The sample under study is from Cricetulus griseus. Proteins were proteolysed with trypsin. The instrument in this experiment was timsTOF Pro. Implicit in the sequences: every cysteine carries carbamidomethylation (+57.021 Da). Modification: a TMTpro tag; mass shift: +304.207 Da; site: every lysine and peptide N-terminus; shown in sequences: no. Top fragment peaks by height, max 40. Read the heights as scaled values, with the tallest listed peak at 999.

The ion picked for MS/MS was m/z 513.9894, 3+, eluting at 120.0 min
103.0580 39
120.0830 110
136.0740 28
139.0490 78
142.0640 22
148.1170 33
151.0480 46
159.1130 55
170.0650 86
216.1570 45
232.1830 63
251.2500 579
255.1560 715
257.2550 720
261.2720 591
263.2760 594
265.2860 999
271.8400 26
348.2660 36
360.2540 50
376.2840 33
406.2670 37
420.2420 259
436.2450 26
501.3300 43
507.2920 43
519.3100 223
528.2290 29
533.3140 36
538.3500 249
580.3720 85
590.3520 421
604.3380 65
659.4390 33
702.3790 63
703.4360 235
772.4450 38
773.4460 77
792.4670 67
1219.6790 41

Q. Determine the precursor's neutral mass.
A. The value is 1538.946 Da, the product of (m/z − 1.00728) and 3.

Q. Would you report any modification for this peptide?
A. No, none to report.

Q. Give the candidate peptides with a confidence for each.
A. DVALSVLSK, 98%

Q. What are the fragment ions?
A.
m/z 538.3500: y2
m/z 420.2420: b1
m/z 519.3100: b2
m/z 590.3520: b3
m/z 703.4360: b4
m/z 772.4450: b5-H2O